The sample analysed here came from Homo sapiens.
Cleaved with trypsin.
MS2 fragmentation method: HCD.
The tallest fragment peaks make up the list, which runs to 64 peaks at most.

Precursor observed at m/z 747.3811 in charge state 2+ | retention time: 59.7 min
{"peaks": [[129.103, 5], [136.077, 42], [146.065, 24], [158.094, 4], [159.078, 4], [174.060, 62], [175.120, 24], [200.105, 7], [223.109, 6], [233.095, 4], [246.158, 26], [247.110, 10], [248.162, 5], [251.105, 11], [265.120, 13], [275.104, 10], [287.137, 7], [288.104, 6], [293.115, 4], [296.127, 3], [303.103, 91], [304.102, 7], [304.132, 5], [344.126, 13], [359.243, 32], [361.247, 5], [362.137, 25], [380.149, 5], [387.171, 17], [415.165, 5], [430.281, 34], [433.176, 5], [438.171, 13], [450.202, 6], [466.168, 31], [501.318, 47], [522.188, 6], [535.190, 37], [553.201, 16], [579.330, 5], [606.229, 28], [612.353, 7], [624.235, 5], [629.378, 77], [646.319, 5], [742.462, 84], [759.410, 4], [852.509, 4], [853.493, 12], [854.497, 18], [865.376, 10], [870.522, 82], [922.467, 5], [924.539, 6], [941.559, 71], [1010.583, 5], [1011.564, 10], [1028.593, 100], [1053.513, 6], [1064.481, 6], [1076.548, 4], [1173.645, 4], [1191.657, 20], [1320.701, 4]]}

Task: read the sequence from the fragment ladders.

Charge 2+ and m/z 747.3811 put the neutral mass of the precursor at 1492.748 Da.

y-ion series, C-terminus onward, starting at 19.018 (water plus a proton):
y1 175.120: +156.102 = R
y2 246.158: +71.038 = A
y3 359.243: +113.085 = L/I
y4 430.281: +71.038 = A
y5 501.318: +71.037 = A
y6 629.378: +128.060 = Q
y7 742.462: +113.084 = L/I
y8 870.522: +128.060 = Q
y9 941.559: +71.037 = A
y10 1028.593: +87.034 = S
y11 1191.657: +163.064 = Y
y12 1320.701: +129.044 = E
From the final y ion to the whole peptide (MH+): 173.05 = M with the terminal +42.01

Start at 1.007 (a proton) and follow the b series from the N-terminus:
b1 174.060: +173.053 = M with the terminal +42.01
b2 303.103: +129.043 = E
b3 466.168: +163.065 = Y
b4 553.201: +87.033 = S
b5 624.235: +71.034 = A
b7 865.376: +241.141 = a mass that would fit L/I + Q
b9 1064.481: +199.105 = a mass that would fit A + Q

For the matched peptide, [+42.0106]-MEYSAQLQAALAR, the calculated mass is 1492.734 Da. The ladders do not distinguish L from I.

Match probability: 99%
Ions assigned: imm Y = 136.077; a1 = 146.065; y1-NH3 = 158.094; internal-SA = 159.078; b1 = 174.060; y1 = 175.120; internal-AQ = 200.105; internal-YS-CO = 223.109; internal-YS-H2O = 233.095; y2 = 246.158; internal-YS = 251.105; internal-EY-CO = 265.120; internal-EY-H2O = 275.104; internal-SAQ = 287.137; internal-EY = 293.115; b2 = 303.103; y3 = 359.243; internal-EYS-H2O = 362.137; internal-EYS = 380.149; y4 = 430.281; a3 = 438.171; internal-YSAQ = 450.202; b3 = 466.168; y5 = 501.318; b4-H2O = 535.190; b4 = 553.201; b5-H2O = 606.229; y6-NH3 = 612.353; b5 = 624.235; y6 = 629.378; y7 = 742.462; y8-NH3 = 853.493; b7 = 865.376; y8 = 870.522; y9-NH3 = 924.539; y9 = 941.559; y10-H2O = 1010.583; y10-NH3 = 1011.564; y10 = 1028.593; b9 = 1064.481; y11-H2O = 1173.645; y11 = 1191.657; y12 = 1320.701